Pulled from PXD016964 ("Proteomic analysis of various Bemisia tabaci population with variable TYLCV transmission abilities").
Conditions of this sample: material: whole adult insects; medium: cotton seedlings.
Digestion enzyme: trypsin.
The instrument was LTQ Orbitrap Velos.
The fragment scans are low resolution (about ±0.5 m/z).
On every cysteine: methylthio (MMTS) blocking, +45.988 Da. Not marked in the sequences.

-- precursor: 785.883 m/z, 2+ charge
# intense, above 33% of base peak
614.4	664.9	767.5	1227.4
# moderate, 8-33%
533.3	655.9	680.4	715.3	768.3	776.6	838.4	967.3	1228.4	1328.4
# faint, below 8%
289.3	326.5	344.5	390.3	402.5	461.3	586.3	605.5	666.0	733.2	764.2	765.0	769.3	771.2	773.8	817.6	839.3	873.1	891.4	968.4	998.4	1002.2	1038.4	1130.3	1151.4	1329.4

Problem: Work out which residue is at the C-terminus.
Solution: It is arginine (R).

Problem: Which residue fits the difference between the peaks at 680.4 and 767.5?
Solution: With a residue mass of 87.0, serine (S) matches the gap of 87.1.

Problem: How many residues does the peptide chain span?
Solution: 13 residues in total.

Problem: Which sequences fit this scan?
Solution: EITPYEASFMINR
Estimated confidence: 0.99

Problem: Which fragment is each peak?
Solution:
y2: 289.3
y3: 402.5
y4: 533.3
b5-H2O: 586.3
y10++: 614.4
y11-H2O++: 655.9
y11++: 664.9
y5: 680.4
b6-H2O: 715.3
b6: 733.2
y6: 767.5
y6 13C: 768.3
precursor-H2O++: 776.6
y7: 838.4
y7 13C: 839.3
b8: 891.4
y8: 967.3
y8 13C: 968.4
b9: 1038.4
y9: 1130.3
b10-H2O: 1151.4
y10: 1227.4
y10 13C: 1228.4
y11: 1328.4
y11 13C: 1329.4

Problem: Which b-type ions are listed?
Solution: b6, b8 and b9.

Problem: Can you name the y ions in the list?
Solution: y2, y3, y4, y5, y6, y7, y8, y9, y10 and y11.

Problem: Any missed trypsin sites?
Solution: None present.

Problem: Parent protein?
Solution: Vitellogenin (BEMITA_LOCUS684, A0A9N9ZZN6), residues 854 to 866 (shared; other genes: 3).